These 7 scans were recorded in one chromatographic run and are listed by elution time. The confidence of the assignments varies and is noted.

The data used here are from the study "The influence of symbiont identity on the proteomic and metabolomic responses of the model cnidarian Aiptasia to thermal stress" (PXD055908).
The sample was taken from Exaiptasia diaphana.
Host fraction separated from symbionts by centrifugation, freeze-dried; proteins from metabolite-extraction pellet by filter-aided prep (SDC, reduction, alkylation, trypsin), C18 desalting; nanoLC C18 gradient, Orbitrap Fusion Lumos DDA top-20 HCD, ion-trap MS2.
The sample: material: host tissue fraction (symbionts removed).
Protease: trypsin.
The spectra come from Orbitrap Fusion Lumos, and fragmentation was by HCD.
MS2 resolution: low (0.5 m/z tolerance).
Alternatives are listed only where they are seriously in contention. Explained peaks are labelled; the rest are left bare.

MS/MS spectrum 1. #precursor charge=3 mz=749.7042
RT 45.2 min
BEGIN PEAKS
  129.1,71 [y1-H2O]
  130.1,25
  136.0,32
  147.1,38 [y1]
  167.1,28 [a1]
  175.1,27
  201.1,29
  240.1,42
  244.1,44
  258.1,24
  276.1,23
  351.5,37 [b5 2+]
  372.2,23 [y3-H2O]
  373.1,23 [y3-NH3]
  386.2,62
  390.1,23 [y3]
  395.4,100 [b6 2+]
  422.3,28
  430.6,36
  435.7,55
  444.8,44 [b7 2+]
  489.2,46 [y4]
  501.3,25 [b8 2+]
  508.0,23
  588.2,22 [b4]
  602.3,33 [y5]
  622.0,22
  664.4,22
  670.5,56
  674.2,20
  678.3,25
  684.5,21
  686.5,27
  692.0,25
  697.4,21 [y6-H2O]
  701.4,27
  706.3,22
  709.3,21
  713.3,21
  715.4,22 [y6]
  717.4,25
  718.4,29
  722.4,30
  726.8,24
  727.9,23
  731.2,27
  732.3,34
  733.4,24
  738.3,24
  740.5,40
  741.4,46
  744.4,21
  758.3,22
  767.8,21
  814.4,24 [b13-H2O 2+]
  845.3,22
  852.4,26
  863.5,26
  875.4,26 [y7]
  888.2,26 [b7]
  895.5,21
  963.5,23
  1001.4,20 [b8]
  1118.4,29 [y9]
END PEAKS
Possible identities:
- H[Carbamidomethyl]QQHNSVLQNEC[Carbamidomethyl]LIVQDK, very weak
- HQQH[Carbamidomethyl]NSVLQNEC[Carbamidomethyl]LIVQDK, very weak
- [Carbamidomethyl]-HQQHNSVLQNEC[Carbamidomethyl]LIVQDK, very weak
Same sequence; the site is what is uncertain.

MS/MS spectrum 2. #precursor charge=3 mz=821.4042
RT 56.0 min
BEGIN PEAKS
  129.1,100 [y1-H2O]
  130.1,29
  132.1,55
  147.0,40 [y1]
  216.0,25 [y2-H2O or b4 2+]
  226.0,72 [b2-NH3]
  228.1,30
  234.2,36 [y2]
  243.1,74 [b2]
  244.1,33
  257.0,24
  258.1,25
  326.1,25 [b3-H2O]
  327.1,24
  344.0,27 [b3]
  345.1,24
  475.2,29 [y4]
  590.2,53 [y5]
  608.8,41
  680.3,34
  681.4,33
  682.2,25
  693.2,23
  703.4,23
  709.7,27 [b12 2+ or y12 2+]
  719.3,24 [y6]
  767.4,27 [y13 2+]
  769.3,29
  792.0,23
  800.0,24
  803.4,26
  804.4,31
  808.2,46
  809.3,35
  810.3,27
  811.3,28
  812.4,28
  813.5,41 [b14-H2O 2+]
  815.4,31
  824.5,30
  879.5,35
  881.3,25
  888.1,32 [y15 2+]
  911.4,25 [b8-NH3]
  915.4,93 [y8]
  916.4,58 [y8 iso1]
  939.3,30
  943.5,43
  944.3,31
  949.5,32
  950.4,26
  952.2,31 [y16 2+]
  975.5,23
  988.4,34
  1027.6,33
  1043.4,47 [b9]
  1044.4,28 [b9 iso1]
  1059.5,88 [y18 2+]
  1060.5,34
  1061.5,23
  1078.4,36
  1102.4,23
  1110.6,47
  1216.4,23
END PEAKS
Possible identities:
- NQTSQQQLDDM[Oxidation]IKPVEDQISK as its M+1 isotope, very strong
Elemental formula: C101H169N29O40S | Matched intensity: 44%

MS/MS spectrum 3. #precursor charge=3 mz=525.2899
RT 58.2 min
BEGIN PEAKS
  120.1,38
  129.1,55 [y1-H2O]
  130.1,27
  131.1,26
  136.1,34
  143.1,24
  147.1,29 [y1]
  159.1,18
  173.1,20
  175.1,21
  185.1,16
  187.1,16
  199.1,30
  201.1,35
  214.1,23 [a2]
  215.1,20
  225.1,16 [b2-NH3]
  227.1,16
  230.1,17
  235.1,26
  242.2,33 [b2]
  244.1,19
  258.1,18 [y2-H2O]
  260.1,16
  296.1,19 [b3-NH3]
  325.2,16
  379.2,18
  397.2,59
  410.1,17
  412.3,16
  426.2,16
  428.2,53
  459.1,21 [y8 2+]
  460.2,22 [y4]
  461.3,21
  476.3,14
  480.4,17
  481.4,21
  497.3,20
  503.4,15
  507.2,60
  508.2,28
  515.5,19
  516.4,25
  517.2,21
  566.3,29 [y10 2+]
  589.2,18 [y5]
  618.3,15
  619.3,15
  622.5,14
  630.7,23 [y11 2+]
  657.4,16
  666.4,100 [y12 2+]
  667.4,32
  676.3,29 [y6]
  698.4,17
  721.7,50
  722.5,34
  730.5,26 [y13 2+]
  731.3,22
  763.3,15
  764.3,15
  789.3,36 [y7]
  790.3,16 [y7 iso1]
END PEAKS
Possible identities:
- LQAEVDKLSEALEK as its M+1 isotope, very strong
Elemental formula: C68H117N17O25 | Matched intensity: 31%

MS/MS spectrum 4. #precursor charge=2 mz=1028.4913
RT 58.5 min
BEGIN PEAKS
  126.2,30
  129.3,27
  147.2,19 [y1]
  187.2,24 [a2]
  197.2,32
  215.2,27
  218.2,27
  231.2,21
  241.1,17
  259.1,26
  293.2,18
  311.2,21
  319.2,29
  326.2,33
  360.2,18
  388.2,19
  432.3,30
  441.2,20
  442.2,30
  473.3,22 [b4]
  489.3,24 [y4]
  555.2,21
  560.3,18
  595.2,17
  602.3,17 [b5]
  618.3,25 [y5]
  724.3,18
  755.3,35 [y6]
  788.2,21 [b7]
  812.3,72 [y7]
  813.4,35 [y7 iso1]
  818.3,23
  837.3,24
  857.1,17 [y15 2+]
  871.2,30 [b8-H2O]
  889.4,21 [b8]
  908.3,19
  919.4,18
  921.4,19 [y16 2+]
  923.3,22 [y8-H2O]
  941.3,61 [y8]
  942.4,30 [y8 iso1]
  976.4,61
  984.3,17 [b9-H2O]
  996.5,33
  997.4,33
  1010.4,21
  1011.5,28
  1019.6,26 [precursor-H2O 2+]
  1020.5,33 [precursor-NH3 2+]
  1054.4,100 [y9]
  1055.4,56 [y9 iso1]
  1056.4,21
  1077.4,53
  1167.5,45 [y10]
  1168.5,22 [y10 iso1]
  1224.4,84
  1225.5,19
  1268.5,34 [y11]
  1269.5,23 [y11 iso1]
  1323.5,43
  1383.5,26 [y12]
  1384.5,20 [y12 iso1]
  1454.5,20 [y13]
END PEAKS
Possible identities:
- LTEEEADTILEGHED[Carbamidomethyl]VAK, very weak
- LTEEEADTILEGHE[Carbamidomethyl]DVAK, very weak
- LTEEEADTILEGH[Carbamidomethyl]EDVAK, very weak
Same sequence; the site is what is uncertain.

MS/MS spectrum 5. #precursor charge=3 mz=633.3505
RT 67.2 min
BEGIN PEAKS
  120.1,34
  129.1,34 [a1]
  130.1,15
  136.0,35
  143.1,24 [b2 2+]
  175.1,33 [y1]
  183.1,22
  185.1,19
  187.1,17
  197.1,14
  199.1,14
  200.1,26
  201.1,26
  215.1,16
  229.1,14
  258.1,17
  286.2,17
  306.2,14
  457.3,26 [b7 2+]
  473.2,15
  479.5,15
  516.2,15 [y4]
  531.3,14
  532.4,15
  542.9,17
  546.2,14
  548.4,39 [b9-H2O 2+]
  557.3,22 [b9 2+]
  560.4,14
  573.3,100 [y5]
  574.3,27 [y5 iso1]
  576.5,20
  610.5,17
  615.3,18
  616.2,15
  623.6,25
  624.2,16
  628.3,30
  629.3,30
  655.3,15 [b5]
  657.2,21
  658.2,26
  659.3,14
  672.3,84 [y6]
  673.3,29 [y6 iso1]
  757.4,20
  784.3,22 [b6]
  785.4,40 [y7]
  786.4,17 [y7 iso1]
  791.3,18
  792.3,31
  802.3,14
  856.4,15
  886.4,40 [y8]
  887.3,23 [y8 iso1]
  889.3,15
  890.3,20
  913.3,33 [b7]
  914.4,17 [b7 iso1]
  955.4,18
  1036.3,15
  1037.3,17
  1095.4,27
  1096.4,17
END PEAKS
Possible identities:
- [Carbamidomethyl]-VKQLEEEVTLVGNNLR, very weak
- VKQLE[Carbamidomethyl]EEVTLVGNNLR, very weak
- VKQLEE[Carbamidomethyl]EVTLVGNNLR, very weak
Same sequence; the site is what is uncertain.

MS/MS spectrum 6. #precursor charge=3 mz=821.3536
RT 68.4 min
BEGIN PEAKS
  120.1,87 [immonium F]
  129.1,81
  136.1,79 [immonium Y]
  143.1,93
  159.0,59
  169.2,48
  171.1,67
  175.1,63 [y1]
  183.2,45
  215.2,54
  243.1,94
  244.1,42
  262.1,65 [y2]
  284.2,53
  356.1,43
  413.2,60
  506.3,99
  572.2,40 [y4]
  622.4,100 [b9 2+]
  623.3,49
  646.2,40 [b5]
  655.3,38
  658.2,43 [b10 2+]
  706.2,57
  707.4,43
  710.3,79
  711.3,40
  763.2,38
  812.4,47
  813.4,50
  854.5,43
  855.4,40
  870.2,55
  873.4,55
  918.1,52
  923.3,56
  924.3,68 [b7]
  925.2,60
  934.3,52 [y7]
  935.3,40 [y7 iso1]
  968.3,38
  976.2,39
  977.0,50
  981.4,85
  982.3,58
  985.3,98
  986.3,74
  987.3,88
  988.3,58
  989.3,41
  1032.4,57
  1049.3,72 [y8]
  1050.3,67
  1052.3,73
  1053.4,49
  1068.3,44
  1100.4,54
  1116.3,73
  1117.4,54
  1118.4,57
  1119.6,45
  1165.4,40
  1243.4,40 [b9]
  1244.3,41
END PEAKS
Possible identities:
- NPYRDYDFD[Carbamidomethyl]AVDTNM[Oxidation]FYSR, very weak
- NPYRDYD[Carbamidomethyl]FDAVDTNM[Oxidation]FYSR, very weak
- [Carbamidomethyl]-NPYRDYDFDAVDTNM[Oxidation]FYSR, very weak
- NPYRD[Carbamidomethyl]YDFDAVDTNM[Oxidation]FYSR, very weak
Same sequence; the site is what is uncertain.

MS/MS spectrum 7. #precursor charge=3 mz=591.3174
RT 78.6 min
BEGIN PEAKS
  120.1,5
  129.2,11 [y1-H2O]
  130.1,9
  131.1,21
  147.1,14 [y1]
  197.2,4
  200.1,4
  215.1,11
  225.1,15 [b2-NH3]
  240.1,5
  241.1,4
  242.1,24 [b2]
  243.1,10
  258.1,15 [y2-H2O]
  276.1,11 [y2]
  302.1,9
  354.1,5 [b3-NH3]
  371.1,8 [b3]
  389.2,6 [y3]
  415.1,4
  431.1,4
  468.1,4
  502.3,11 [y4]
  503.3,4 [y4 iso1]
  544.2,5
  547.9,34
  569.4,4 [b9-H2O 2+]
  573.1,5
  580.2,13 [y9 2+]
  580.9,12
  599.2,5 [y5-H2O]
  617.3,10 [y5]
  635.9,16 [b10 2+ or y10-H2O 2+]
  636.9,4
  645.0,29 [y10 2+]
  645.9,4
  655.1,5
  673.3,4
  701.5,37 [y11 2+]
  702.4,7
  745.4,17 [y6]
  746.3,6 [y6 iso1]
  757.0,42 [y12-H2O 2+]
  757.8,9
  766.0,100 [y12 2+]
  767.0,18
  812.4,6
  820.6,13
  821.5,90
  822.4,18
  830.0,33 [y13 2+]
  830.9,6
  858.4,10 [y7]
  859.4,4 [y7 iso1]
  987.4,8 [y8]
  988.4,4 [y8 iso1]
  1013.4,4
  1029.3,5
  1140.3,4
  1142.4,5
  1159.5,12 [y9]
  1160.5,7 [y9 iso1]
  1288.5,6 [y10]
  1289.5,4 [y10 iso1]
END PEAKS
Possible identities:
- IQELED[Carbamidomethyl]EIKDLLEK, moderate
- IQELEDE[Carbamidomethyl]IKDLLEK, very weak
Same sequence; the site is what is uncertain.